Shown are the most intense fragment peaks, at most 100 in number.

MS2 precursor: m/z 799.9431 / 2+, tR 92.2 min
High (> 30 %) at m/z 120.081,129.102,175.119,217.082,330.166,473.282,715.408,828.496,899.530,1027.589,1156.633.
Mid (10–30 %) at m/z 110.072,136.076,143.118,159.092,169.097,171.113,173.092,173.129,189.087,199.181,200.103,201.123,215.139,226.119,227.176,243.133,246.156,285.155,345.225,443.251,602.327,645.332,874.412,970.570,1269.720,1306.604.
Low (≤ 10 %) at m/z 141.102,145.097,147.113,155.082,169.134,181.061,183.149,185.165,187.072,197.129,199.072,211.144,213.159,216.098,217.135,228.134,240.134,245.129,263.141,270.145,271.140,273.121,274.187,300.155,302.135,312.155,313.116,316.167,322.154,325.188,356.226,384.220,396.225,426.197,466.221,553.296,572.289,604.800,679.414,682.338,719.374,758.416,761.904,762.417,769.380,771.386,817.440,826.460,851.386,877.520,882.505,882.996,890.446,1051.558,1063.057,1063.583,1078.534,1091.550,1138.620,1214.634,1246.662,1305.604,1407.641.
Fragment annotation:
  143.118 AV-CO internal
  171.113 AV internal
  175.119 y1
  187.072 EG internal
  189.087 a2
  199.072 b2-H2O
  199.181 LL-CO internal
  200.103 GAA internal
  215.139 EL-CO internal
  217.082 b2
  227.176 LL internal
  228.134 GAV internal
  243.133 EL internal
  246.156 y2
  300.155 LEG internal
  312.155 b3-H2O
  330.166 b3
  345.225 y3
  443.251 b4
  473.282 y5
  572.289 b5
  602.327 y6
  682.338 b7-H2O
  715.408 y7
  771.386 b8
  828.496 y8
  882.505 y9-NH3
  899.530 y9
  970.570 y10
  1027.589 y11
  1138.620 y12-H2O
  1156.633 y12
  1269.720 y13
Top candidate: SELLEGAALLEGAVAR, probability 0.99
PTMs: none; Calculated mass: 1597.8675 Da; Mass error: +2.6 ppm; Intensity explained: 62%; Protein: Alpha-1,4-glucan:maltose-1-phosphate maltosyltransferase (glgE, Q1D651); Protein positions: 119-134

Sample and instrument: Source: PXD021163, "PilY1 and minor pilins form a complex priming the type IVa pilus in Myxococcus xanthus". Origin (species): Myxococcus xanthus DK 1622. The sample: strain: DK1622 derivative. Digestion was done with trypsin. Instrument for these spectra: Q Exactive.